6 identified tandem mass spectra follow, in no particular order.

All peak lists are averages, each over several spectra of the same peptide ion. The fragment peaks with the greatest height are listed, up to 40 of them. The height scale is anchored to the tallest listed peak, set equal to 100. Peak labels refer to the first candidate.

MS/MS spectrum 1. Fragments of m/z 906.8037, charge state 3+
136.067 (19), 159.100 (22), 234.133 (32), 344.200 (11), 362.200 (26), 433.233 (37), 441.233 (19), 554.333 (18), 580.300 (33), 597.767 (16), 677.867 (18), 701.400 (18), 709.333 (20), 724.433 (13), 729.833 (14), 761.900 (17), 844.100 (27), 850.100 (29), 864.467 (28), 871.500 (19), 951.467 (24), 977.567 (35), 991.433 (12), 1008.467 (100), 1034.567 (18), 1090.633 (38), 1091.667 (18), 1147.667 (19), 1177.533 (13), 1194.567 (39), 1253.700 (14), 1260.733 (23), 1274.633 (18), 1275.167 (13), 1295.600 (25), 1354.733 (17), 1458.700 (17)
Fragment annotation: {"y3": 362.200, "y4": 433.233, "y5": 580.300, "y6": 709.333, "y8": 951.467, "y9": 1008.467, "y10": 1194.567, "y10++": 597.767, "y11": 1295.600, "y12": 1458.700, "y12++": 729.833, "y21++": 1274.633, "y21+++": 850.100, "b7": 724.433, "b8": 871.500, "b9": 1034.567, "b10": 1147.667, "b11": 1260.733, "y3-H2O": 344.200, "y9-NH3": 991.433, "y10-NH3": 1177.533, "internal-PPFVL": 554.333, "internal-PPFVLF": 701.400}
Best hit: VAPPFVLFYLIYTWGNQEFAQSK [0.99]
PTMs: none; Monoisotopic mass: 2717.3894 Da

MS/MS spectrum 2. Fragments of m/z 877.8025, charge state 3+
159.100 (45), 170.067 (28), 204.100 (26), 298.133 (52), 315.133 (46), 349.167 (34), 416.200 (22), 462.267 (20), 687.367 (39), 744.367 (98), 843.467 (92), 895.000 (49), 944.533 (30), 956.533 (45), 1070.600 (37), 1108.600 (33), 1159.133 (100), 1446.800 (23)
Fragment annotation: {"y3": 349.167, "y4": 462.267, "y6": 687.367, "y7": 744.367, "y8": 843.467, "y9": 956.533, "y10": 1070.600, "y20++": 1108.600, "y21++": 1159.133, "b2": 315.133, "b3": 416.200, "b15++": 895.000, "b16++": 944.533}
Best hit: WQTSGIFRPFIEVNIVGPQLSDK [0.90]
PTMs: none; Monoisotopic mass: 2630.3857 Da

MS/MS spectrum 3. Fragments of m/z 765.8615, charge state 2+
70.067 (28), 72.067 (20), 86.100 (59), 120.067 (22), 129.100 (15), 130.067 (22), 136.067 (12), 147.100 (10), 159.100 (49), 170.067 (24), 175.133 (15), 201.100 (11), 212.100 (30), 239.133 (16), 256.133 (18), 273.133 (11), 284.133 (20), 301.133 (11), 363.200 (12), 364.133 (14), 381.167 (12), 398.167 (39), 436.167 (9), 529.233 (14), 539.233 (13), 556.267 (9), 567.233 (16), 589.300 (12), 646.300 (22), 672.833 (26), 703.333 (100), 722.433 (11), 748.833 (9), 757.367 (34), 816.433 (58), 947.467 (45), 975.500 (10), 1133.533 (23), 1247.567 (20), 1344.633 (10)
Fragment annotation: {"y3": 363.200, "y5": 589.300, "y6": 646.300, "y7": 703.333, "y8": 816.433, "y9": 947.467, "y10": 1133.533, "y11": 1247.567, "y12": 1344.633, "y12++": 672.833, "b2": 284.133, "b3": 398.167, "b3-NH3": 381.167, "b4-NH3": 567.233, "p-NH3++": 757.367, "internal-PN": 212.100, "internal-NW-CO": 273.133, "internal-NW": 301.133, "immonium P": 70.067}
Best hit: WPNWMIGGPETSR [0.99]
PTMs: none; Monoisotopic mass: 1529.7085 Da

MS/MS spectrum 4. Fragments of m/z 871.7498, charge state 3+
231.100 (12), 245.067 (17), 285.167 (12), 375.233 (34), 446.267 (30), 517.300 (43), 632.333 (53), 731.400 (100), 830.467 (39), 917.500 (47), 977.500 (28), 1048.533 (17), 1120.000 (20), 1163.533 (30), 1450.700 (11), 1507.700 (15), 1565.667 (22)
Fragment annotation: {"y3": 375.233, "y4": 446.267, "y5": 517.300, "y6": 632.333, "y7": 731.400, "y8": 830.467, "y9": 917.500, "y10": 1048.533, "y15": 1507.700, "b10": 977.500, "b12": 1163.533, "b15": 1450.700, "b16": 1565.667}
Best hit: YGISSLDAAVEGASEDMSVVDAASLR [0.90]
PTMs: none; Monoisotopic mass: 2612.2276 Da

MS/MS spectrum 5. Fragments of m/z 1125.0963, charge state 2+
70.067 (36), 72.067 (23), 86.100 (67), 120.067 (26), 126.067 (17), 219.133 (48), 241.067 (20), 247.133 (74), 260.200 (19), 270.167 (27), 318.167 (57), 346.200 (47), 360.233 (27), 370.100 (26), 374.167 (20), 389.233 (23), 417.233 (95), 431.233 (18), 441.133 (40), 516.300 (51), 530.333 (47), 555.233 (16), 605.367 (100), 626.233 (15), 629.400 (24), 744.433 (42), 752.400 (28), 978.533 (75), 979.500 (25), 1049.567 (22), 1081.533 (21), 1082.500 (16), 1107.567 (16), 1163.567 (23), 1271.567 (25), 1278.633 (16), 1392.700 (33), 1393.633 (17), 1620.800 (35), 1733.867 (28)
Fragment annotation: {"y2": 260.200, "y5": 605.367, "y8": 978.533, "y9": 1049.567, "y10": 1163.567, "y11": 1278.633, "y12": 1392.700, "y14": 1620.800, "y15": 1733.867, "b3": 346.200, "b4": 417.233, "b5": 516.300, "b6": 629.400, "b7": 744.433, "internal-PEF": 374.167, "immonium P": 70.067}
Best hit: VFVAVLDINDNAPEFPFTIK [0.99]
PTMs: none; Monoisotopic mass: 2248.1780 Da

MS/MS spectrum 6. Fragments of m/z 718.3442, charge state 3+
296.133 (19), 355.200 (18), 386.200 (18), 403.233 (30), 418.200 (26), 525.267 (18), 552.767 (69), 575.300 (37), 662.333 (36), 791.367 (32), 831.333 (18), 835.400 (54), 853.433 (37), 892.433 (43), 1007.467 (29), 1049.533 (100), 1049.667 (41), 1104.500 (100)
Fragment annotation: {"y5": 575.300, "y6": 662.333, "y7": 791.367, "y8": 892.433, "y9": 1007.467, "y10": 1104.500, "y10++": 552.767, "b4": 355.200, "b9": 853.433, "b11": 1049.533, "y3-NH3": 386.200, "b9-H2O": 835.400}
Best hit: VPSAPGQESPVPDTESTAPMR [0.90]
PTMs: none; Monoisotopic mass: 2152.0106 Da

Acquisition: The sample under study is from Rattus norvegicus. The spectra were recorded with CID fragmentation.